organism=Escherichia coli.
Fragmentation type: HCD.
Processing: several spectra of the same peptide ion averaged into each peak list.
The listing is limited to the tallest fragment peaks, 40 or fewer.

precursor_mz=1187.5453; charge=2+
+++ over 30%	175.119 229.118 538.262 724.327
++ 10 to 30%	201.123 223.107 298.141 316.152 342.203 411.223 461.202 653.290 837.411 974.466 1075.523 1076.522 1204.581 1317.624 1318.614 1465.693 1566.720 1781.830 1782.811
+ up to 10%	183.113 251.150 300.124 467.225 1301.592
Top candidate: LDLSYSETFN(deam)QTHLADAYER (95%)
Modifications: deamidation on N10
Calculated mass: 2373.0761 Da
Bond coverage: 12 of 19
Source protein: Glucose-6-phosphate 1-dehydrogenase (zwf, P0AC53)
Protein's organism: Escherichia coli
Residues the ladder does not order: L1-D2, S4-E7, T8-F9, N10-Q11, Y18-E19
Peak annotations: y4 = 538.26; y1 = 175.12; b2 = 229.12; y6 = 724.33; a2 = 201.12; y8 = 974.47; y9 13C = 1076.52; y13 = 1566.72; y5 = 653.29; b4-18 = 411.22; y7 = 837.41; y11 = 1318.61; int DLS-18 = 298.14; y9 = 1075.52; int DLS = 316.15; b3 = 342.20; y3 = 467.23; int HL = 251.15